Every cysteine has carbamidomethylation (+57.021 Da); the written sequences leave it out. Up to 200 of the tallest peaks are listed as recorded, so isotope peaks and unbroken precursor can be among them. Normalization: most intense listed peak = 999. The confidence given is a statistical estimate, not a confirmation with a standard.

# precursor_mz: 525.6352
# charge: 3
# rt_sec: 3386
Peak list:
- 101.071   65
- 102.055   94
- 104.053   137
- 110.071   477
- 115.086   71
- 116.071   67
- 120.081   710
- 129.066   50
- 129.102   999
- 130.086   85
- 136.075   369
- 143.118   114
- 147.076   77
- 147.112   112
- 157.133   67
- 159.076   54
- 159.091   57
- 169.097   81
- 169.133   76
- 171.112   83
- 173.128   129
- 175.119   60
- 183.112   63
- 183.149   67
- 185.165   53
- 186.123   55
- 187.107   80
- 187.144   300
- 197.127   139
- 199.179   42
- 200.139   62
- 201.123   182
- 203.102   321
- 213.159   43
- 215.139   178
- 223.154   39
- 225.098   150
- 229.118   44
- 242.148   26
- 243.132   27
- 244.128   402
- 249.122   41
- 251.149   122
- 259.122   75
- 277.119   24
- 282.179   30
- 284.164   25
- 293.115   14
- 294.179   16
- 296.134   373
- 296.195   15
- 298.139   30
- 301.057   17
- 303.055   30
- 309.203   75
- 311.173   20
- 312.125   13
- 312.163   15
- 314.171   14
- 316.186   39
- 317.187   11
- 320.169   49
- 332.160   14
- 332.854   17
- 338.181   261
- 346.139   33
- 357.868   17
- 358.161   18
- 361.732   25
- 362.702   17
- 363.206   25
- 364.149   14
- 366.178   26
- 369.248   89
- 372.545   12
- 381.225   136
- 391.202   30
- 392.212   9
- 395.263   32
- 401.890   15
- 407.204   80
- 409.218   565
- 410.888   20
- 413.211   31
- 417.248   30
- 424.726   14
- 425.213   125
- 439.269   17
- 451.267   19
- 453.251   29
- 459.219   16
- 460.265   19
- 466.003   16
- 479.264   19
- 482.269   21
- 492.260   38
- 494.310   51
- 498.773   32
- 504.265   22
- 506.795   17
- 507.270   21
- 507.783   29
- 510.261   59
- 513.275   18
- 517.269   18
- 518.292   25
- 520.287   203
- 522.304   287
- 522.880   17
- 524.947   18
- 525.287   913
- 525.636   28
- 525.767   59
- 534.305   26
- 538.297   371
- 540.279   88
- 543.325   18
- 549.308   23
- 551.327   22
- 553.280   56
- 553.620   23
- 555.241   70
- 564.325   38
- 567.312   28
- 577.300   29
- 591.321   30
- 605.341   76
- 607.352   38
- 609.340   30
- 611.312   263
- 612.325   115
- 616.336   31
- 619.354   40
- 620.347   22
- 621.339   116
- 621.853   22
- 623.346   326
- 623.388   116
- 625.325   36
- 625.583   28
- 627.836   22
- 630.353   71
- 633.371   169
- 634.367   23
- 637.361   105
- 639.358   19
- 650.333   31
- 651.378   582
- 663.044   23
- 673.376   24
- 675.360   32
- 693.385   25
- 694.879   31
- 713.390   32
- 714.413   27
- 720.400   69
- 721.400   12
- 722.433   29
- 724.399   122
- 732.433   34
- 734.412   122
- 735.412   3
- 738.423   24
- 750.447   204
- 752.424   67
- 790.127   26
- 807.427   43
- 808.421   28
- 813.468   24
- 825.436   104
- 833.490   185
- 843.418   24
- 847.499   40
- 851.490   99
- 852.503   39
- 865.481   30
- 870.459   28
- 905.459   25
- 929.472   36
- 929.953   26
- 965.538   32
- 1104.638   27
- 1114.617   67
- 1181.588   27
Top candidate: LSHSLLVTLASHLPS [99%]
Mods: none
Monoisotopic mass: 1573.8828 Da
Intensity explained: 35%
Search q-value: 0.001
Measured neutral mass: 1573.884 Da
Annotated peaks:
203.102	y(2)
316.186	y(3)
540.279	y(5)
611.312	y(6)
724.399	y(7)
362.702	y(7)²⁺
825.436	y(8)
619.354	y(12)²⁺
201.123	b(2)
338.181	b(3)
425.213	b(4)
538.297	b(5)
651.378	b(6)
750.447	b(7)
851.490	b(8)
630.353	b(12)²⁺
807.427	y(8)-H2O
183.112	b(2)-H2O
320.169	b(3)-H2O
407.204	b(4)-H2O
520.287	b(5)-H2O
633.371	b(6)-H2O
732.433	b(7)-H2O
833.490	b(8)-H2O
417.248	b(8)-H2O²⁺
1104.638	b(11)-H2O
173.128	a(2)
623.388	a(6)
525.636	prec³⁺
296.134	internal ASH
409.218	internal LASH
451.267	internal HSLL
110.071	imm H
317.187	y(3) 13C

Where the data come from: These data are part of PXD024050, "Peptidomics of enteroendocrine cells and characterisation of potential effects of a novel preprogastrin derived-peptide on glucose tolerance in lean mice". Source organism: Mus musculus. Protease treatment was omitted before the peptides were measured. What were the spectra measured on? Q Exactive.